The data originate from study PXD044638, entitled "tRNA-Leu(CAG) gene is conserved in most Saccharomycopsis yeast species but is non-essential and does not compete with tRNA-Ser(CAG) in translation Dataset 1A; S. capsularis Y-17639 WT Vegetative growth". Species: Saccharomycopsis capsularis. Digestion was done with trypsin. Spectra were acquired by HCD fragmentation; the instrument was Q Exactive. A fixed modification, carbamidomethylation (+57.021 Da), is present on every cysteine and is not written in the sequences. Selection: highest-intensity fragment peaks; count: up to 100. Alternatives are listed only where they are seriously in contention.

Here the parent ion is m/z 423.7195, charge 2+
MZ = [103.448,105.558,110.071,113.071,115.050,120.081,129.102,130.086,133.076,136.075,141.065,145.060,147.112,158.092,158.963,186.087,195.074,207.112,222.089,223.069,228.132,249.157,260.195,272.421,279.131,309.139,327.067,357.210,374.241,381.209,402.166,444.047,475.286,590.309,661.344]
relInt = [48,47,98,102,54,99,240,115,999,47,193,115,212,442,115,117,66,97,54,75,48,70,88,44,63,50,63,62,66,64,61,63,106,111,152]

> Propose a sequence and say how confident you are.
NAAESNLK
Certainty: 0.98
Not ruled out: -

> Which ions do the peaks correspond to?
  147.112 y1
  260.195 y2
  374.241 y3
  590.309 y5
  661.344 y6
  186.087 b2
  129.102 y1-H2O
  130.086 y1-NH3
  357.210 y3-NH3
  158.092 a2